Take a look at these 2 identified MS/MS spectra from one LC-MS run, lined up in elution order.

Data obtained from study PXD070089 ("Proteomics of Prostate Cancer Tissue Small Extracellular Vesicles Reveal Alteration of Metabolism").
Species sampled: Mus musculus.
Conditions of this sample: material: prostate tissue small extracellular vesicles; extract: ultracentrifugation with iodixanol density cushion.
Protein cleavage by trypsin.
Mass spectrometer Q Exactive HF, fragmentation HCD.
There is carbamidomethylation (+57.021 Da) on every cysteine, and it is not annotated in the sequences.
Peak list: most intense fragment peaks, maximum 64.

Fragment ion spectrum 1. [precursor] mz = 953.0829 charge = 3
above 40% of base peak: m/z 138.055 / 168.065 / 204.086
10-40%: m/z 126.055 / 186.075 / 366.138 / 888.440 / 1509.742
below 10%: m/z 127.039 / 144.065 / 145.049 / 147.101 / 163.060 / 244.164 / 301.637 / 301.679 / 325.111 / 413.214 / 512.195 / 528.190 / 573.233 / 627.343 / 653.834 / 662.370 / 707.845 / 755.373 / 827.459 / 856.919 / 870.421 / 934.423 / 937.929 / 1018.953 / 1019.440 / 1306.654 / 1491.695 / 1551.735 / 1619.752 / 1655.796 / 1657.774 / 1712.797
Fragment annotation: 138.06 HexNAc fragment; 144.07 HexNAc fragment; 168.07 HexNAc-2H2O; 186.08 HexNAc-H2O; 204.09 HexNAc; 366.14 HexHexNAc; 413.21 y3; 512.20 HexHexNAcFuc; 528.19 Hex2HexNAc; 627.34 y5; 653.83 Y0(2+); 755.37 Y1(2+); 827.46 y7; 856.92 Y2(2+); 937.93 Y3(2+); 1018.95 Y4(2+); 1306.65 Y0; 1509.74 Y1; 1655.80 Y1+Fuc; 1712.80 Y2
Peptide call: TYNTSITIHEK with an N-glycan of about 1550 Da, composition not settled, taking the precursor as the M+1 isotope peak (0.90)

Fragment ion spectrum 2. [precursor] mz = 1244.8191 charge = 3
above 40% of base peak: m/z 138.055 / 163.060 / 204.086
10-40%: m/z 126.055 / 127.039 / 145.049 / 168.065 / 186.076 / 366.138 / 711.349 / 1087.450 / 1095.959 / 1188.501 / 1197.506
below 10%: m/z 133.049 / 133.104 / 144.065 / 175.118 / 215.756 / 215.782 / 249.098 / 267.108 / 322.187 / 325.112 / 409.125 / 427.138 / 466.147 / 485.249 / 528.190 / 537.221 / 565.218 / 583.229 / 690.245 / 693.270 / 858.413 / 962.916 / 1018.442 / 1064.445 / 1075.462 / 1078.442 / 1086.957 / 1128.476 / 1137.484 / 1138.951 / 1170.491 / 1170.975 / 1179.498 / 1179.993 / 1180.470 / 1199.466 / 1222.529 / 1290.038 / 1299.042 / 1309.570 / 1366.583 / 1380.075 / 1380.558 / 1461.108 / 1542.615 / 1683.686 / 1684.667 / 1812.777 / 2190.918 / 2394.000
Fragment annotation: 138.06 HexNAc fragment; 144.07 HexNAc fragment; 168.07 HexNAc-2H2O; 175.12 y1; 186.08 HexNAc-H2O; 204.09 HexNAc; 249.10 b2-18; 267.11 b2; 322.19 y2; 366.14 HexHexNAc; 409.13 b3-18; 427.14 b3; 466.15 b4-18; 485.25 y3; 528.19 Hex2HexNAc; 565.22 b5-18; 583.23 b5; 693.27 b6-18; 711.35 y5; 858.41 y6; 1018.44 y7; 1075.46 y8; 1095.96 Y0(2+); 1197.51 Y1(2+); 1222.53 y9; 1299.04 Y2(2+); 1309.57 y10; 1366.58 y11; 2190.92 Y0; 2394.00 Y1
Peptide call: EHCGVQN[Glycan:HexNAc2Hex7]GSFGCFPEYFR picked at isotope +1 (0.90)
Mods: an N-glycan of composition HexNAc2Hex7 on N7; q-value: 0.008; Source protein: Mucin-2 (Fcgbpl1, E9PVG8)